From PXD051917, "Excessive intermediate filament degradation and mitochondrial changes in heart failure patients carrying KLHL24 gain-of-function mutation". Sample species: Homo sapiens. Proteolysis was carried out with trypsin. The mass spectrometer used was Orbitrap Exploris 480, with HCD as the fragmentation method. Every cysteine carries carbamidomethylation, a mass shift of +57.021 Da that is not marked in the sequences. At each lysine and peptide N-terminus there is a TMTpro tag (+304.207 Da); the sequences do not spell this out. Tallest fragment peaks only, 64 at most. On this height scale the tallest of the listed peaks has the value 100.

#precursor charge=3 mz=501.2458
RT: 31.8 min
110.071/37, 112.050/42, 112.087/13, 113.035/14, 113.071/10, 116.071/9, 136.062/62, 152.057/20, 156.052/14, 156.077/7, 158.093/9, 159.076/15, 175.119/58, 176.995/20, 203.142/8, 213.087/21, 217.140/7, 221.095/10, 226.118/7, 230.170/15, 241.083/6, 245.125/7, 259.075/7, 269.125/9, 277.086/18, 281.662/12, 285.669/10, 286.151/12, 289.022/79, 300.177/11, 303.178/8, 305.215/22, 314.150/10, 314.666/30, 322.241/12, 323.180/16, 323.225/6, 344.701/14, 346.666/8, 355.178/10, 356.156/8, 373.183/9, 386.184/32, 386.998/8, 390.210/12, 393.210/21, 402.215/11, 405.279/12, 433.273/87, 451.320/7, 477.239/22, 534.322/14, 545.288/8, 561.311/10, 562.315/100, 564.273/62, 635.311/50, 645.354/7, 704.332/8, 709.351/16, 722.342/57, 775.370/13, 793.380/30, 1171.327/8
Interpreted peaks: 175.119 y1 +R, 303.178 y2 +Q, 390.210 y3 +S, 477.239 y4 +S, 564.273 y5 +S, 635.311 y6 +A, 722.342 y7 +S, 793.380 y8 +A, 433.273 b1 +Q, 562.315 b2 +E, 709.351 b3 +M[Oxidation], 158.093 y1-17, 286.151 y2-17, 373.183 y3-17, 704.332 y7-18, 775.370 y8-18, 545.288 b2-17, 645.354 b3-64, 405.279 a1, 534.322 a2, 159.076 int. AS, 259.075 int. EM[Oxidation]-18, 277.086 int. EM[Oxidation], 112.087 imm(R-17), 305.215 intact tag
Proposed peptide: QEM[Oxidation]ASASSSQR (almost certain)
Molecular formula: C52[13C]7H101N17[15N]2O24S
Theoretical neutral mass: 1500.7163 Da
Mass error: -0.5 ppm
Explained intensity: 51%
Precursor neutral mass: 1500.716 Da
Order not fixed by the main ion series: none